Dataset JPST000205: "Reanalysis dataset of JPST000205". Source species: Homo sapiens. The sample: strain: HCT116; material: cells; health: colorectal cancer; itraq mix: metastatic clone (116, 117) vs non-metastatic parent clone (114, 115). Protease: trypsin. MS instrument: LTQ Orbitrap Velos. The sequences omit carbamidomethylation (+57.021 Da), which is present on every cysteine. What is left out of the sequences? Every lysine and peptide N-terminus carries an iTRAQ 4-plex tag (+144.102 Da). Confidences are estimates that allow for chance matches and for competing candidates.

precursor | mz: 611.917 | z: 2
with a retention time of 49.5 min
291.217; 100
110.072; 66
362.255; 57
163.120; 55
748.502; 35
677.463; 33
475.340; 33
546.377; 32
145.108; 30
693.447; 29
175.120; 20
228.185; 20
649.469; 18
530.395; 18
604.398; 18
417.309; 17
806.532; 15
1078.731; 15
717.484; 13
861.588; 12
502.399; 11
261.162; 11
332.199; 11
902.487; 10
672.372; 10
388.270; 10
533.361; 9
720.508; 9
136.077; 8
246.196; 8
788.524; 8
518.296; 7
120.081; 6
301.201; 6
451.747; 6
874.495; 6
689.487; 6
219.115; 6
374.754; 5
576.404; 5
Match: KLFALAK (99%)
Chemical formula: C51[13C]9H103N12[15N]3O11; Backbone bonds with an ion: 6 of 6; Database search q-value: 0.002; Species: Homo sapiens; Observed mass: 1221.819 Da; Residues the ladder does not order: none
Peak labels:
* 291.217 = y1 +K
* 362.255 = y2 +A
* 475.340 = y3 +L
* 546.377 = y4 +A
* 693.447 = y5 +F
* 806.532 = y6 +L
* 417.309 = b1 +K
* 530.395 = b2 +L
* 677.463 = b3 +F
* 748.502 = b4 +A
* 374.754 = b4++
* 861.588 = b5 +L
* 502.399 = a2
* 649.469 = a3
* 720.508 = a4
* 219.115 = internal-FA
* 261.162 = internal-LF
* 332.199 = internal-LFA
* 120.081 = immonium F
* 145.108 = intact tag